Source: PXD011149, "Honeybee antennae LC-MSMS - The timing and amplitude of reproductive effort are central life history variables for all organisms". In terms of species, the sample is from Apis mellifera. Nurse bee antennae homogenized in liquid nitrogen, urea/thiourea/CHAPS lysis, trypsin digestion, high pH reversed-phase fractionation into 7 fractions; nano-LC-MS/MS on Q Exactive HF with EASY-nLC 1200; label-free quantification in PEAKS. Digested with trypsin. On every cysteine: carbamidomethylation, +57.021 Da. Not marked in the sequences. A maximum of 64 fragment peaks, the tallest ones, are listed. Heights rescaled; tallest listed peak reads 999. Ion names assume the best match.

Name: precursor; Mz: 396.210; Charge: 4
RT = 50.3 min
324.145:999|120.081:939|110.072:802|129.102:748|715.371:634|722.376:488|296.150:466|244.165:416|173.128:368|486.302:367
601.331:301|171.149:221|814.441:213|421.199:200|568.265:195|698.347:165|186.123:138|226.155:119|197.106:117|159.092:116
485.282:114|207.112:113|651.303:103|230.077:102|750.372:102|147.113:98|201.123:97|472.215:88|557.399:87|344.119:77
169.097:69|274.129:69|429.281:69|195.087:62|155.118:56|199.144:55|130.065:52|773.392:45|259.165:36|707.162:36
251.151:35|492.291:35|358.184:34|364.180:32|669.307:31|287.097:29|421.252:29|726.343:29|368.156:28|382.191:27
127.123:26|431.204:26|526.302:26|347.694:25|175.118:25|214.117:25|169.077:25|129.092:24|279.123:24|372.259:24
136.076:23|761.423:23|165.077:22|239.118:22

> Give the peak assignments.
mz,ion
147.113,y1
244.165,y2
372.259,y3
429.281,y4
486.302,y5
601.331,y6
715.371,y7
814.441,y8
324.145,b2
421.199,b3
568.265,b4
669.307,b5
129.102,y1-H2O
226.155,y2-H2O
698.347,y7-NH3
651.303,b5-H2O
750.372,b6-H2O
296.150,a2
171.149,internal-VV-CO
173.128,internal-TV-CO
186.123,internal-GK
199.144,internal-VV
201.123,internal-TV
214.117,internal-VN
230.077,internal-ND
287.097,internal-NDG
344.119,internal-NDGG
431.204,internal-WPF
110.072,immonium H
120.081,immonium F
159.092,immonium W

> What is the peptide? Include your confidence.
HWPFTVVNDGGKPK
Est. probability: 99%

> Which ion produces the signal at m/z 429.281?
The ion y4 accounts for m/z 429.281: the last 4 residues (GKPK), charge 1+.

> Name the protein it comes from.
Heat shock 70 kDa protein cognate 4 (Hsc70-4, A0A7M6UCT9), residues 89 to 102.

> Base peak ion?
The signal at m/z 324.145 is annotated b2: the first 2 residues (HW), charge 1+.